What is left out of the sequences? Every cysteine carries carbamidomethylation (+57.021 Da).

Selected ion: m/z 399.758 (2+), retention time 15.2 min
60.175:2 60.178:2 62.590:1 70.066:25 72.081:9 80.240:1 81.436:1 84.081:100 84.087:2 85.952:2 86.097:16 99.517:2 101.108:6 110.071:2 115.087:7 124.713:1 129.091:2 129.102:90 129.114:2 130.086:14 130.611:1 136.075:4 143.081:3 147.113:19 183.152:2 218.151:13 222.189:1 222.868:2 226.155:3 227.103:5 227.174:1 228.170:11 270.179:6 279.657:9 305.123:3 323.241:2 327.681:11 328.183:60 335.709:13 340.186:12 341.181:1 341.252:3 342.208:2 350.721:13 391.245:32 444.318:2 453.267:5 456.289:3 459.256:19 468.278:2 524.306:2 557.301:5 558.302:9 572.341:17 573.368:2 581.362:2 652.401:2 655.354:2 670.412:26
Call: KPELIAK 99%
Mods: none
Molecular formula: C37H67N9O10
Monoisotopic mass: 797.5011 Da
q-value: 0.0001
Protein match: Elongation factor 1-beta (PSYICH_LOCUS2090, A0A9P0CE77)
Position in protein: 127-133
Protein's organism: Psylliodes chrysocephalus
Measured neutral mass: 797.501 Da
Fragment ions: immonium P at 70.066 | immonium K-NH3 at 84.081 | immonium L/I at 86.097 | a1 at 101.108 | y1-H2O at 129.102 | y1-NH3 at 130.086 | y1 at 147.113 | y2 at 218.151 | b2 at 226.155 | y6^2+ at 335.709 | int PEL at 340.186 | prec-NH3^2+ at 391.245 | y4 at 444.318 | int PELI at 453.267 | b4 at 468.278 | int PELIA at 524.306 | y5 at 573.368 | b5 at 581.362 | b6 at 652.401 | y6 at 670.412

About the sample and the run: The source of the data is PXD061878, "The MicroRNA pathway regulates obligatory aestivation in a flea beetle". Biological source: Psylliodes chrysocephalus. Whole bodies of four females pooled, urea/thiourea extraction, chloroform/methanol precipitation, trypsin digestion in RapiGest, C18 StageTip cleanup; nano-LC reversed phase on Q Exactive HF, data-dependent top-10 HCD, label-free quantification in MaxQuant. Conditions of this sample: material: whole body, adult females (pool of 4). Digestion protease: trypsin. The data were collected using HCD fragmentation.